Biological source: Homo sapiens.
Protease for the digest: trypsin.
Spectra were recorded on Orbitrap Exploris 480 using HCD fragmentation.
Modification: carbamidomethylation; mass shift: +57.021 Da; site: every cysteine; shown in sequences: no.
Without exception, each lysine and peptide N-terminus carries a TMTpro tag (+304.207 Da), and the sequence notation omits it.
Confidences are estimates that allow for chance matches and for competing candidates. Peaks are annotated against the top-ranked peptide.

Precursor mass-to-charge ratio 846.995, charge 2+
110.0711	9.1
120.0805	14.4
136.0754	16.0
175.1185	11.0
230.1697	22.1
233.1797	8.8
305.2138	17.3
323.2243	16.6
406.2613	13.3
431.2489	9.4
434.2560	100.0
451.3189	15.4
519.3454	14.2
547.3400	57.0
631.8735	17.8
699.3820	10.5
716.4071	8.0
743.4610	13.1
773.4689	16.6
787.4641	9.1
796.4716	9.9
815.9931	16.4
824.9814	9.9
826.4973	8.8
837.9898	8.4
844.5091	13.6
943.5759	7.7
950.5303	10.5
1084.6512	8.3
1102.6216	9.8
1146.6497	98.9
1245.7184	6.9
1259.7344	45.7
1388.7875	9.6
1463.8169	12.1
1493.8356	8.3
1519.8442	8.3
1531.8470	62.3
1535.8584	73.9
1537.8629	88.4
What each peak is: {"Imm-Y": 136.0754, "intact tag": 305.2138, "a1+": 406.2613, "y4+": 431.2489, "b1+": 434.2560, "a2+": 519.3454, "b2+": 547.3400, "b8++": 631.8735, "int PVTVYR": 716.4071, "b4+": 743.4610, "b11++": 787.4641, "b5-H2O+": 826.4973, "p-H2O++": 837.9898, "b5+": 844.5091, "b6+": 943.5759, "y8+": 950.5303, "y10+": 1146.6497, "b8-NH3+": 1245.7184, "y11+": 1259.7344}
Sequence: EIPVTVYRPTLT
Conf.: 99%
PTMs: only the fixed ones | Formula: C72[13C]7H130N16[15N]2O22 | Backbone bonds with an ion: 7 of 11 | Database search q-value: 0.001 | Organism: Homo sapiens | Neutral mass: 1691.975 Da | Order taken from the database: P3-V4, Y7-R8, P9-L11